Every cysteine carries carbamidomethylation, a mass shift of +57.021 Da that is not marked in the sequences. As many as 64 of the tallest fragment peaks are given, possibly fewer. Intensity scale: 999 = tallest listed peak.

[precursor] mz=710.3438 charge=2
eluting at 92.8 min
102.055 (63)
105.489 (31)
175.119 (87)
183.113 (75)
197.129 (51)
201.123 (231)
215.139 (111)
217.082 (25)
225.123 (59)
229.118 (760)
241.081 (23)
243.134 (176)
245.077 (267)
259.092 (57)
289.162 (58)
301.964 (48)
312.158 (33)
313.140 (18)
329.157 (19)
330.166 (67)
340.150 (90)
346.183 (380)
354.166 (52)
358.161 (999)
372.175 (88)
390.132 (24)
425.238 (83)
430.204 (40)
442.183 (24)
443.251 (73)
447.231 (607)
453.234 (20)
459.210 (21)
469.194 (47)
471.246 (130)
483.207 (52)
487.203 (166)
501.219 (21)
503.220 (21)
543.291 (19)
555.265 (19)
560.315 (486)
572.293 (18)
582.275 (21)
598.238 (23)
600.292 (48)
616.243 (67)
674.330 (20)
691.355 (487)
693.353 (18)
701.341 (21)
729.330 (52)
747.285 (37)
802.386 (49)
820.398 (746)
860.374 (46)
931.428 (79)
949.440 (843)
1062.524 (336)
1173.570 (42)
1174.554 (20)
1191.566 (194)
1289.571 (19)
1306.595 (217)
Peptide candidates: {"IDELEEMLTGNR": "99%"}
Elemental formula: C58H98N16O23S
Calculated monoisotopic mass: 1418.6711 Da
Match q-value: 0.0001
Measured neutral mass: 1418.673 Da
Annotation:
102.055,imm(E)
175.119,y1
197.129,internal-LT-H2O
201.123,a2
215.139,internal-LT
217.082,internal-DE-CO
225.123,internal-EL-H2O
229.118,b2
241.081,internal-EE-H2O
243.134,internal-EL
245.077,internal-DE
259.092,internal-EE
289.162,y2
329.157,y3-NH3
330.166,a3
340.150,b3-H2O
346.183,y3
354.166,internal-ELE-H2O
358.161,b3
372.175,internal-ELE
390.132,internal-EEM
430.204,y4-NH3
443.251,a4
447.231,y4
453.234,b4-H2O
471.246,b4
487.203,internal-DELE
501.219,internal-ELEE
503.220,internal-LEEM
543.291,y5-NH3
560.315,y5
572.293,a5
582.275,b5-H2O
600.292,b5
674.330,y6-NH3
691.355,y6
701.341,precursor-H2O²⁺
729.330,b6
802.386,y7-H2O
820.398,y7
860.374,b7
931.428,y8-H2O
949.440,y8
1062.524,y9
1191.566,y10
1289.571,y11-NH3
1306.595,y11

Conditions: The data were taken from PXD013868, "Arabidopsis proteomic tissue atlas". Sample source (organism): Arabidopsis thaliana. Conditions of this sample: strain: Columbia-0; genotype: wild type. The proteins underwent trypsin digestion. Which instrument and fragmentation? Q Exactive HF and HCD.